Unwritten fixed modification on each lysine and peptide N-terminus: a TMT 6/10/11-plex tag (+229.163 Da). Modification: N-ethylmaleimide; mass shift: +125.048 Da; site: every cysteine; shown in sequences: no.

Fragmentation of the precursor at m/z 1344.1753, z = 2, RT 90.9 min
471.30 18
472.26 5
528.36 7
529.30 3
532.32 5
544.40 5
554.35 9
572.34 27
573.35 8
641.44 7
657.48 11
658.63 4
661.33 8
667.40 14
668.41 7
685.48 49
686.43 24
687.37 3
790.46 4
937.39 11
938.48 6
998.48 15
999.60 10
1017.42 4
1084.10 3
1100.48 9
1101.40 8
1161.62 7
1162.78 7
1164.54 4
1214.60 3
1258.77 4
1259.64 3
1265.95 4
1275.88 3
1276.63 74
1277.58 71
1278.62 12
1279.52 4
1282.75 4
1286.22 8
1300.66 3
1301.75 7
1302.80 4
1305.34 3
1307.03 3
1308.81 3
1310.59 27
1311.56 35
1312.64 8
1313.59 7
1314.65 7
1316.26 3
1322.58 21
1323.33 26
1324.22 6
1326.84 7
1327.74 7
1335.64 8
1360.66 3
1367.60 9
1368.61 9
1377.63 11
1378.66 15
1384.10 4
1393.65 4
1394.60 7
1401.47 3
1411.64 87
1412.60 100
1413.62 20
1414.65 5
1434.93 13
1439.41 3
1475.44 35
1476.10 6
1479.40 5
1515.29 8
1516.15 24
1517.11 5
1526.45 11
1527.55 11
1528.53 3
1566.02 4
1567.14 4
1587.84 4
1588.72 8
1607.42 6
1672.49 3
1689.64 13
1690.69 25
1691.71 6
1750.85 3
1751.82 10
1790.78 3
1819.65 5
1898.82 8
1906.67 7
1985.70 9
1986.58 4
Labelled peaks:
- y4, 532.32
- y5 +E, 661.33
- y6 +E, 790.46
- y7 +F, 937.39
- y8 +Y, 1100.48
- y10 +PL, 1310.59
- y11 +T, 1411.64
- y13 +YD, 1689.64
- b2 +IQ, 471.30
- b3 +T, 572.34
- b4 +L, 685.48
- b7 +PSE, 998.48
- b8 +Y, 1161.62
- b9 +D, 1276.63
- b10 +T, 1377.63
- b12 +PL, 1587.84
- b13 +Y, 1750.85
- y11-H2O, 1393.65
- y11-NH3, 1394.60
- b3-H2O, 554.35
- b4-H2O, 667.40
- b10-NH3, 1360.66
- a3, 544.40
- a4, 657.48
- b2+i, 472.26
- b3+i, 573.35
- b4+i, 686.43
- y7+i, 938.48
- b7+i, 999.60
- y8+i, 1101.40
- b9+i, 1277.58
ID: IQTLPSEYDTPLYFEEEEVR
Probability: 0.99
Other possibilities: none in contention
Precursor error: +5.3 ppm
Bonds covered: 12 of 19
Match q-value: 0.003

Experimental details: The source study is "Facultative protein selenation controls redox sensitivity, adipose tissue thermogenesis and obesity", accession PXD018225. The sample was sourced from Mus musculus. The protease used was trypsin. Setup: LTQ Orbitrap Velos, CID. Fragment masses are of low resolution, good to about 0.5 m/z.